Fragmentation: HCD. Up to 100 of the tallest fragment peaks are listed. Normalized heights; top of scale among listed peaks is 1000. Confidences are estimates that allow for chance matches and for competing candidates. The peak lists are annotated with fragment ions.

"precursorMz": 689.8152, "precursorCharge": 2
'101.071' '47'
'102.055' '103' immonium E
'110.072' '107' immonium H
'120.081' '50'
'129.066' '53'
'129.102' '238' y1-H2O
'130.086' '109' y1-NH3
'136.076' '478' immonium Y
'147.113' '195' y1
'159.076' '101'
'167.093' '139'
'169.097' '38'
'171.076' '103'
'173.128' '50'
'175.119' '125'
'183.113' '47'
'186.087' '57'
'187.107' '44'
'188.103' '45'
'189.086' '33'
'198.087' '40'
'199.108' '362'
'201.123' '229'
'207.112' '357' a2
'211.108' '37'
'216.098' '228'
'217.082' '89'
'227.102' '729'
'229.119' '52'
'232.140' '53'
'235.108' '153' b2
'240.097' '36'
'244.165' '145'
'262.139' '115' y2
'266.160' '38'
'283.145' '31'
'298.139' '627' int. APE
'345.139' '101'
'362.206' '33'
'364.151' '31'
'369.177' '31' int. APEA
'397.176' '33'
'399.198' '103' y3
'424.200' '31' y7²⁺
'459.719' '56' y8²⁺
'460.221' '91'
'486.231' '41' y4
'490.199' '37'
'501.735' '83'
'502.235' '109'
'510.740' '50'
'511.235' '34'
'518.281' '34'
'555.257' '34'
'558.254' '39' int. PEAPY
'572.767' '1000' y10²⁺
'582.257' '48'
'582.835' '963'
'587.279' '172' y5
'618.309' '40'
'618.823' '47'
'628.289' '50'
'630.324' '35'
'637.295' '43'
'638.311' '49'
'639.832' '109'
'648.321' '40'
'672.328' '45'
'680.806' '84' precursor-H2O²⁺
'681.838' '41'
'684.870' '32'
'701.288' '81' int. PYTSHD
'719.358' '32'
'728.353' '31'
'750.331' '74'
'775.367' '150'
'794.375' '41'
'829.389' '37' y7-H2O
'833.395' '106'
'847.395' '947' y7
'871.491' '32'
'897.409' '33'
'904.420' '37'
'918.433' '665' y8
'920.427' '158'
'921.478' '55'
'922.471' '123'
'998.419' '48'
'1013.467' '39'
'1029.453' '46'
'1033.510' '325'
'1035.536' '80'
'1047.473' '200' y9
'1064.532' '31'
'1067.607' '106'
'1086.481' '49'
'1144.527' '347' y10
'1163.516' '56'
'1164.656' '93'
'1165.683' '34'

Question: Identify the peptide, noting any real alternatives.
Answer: YAPEAPYTSHDK (prob. 99%)

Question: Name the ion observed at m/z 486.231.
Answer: The identity of the m/z 486.231 peak is y4: the last 4 residues (SHDK), charge 1+.